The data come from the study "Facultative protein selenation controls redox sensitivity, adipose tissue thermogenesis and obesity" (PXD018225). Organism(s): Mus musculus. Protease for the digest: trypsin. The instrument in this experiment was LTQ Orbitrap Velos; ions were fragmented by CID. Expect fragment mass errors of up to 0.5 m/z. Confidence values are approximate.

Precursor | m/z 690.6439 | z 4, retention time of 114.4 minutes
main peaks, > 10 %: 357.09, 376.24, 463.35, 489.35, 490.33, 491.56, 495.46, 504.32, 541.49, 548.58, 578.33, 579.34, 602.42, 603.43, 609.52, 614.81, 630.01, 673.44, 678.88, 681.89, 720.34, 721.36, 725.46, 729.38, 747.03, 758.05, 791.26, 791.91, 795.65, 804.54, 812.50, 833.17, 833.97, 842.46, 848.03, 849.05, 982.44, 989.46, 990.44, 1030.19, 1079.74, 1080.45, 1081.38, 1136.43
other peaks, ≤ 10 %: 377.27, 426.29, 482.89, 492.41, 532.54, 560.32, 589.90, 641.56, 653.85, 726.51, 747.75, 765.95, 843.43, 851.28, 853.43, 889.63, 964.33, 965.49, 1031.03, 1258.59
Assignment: [TMT6plex]-FTQNMMLPIIHYPNEVIIK[TMT6plex]
Est. probability: 0.99
Modifications: a TMT 6/10/11-plex tag on the N-terminus and a TMT 6/10/11-plex tag on K19; Precursor error: +5.3 ppm; Matched intensity: 39%; Protein: NAD(P)H oxidoreductase RTN4IP1, mitochondrial (Rtn4ip1, Q924D0); Residues: 59-77; Measured neutral mass: 2758.546 Da
Interpreted peaks: 376.24 y_1; 489.35 y_2; 602.42 y_3; 833.17 y_12 2+; 889.63 y_13 2+; 720.34 b_4; 982.44 b_6; 1030.19 b_15 2+; 1079.74 b_16 2+; 1136.43 b_17 2+; 812.50 y_5-H2O; 578.33 a_3; 490.33 y_2 13C; 603.43 y_3 13C; 721.36 b_4 13C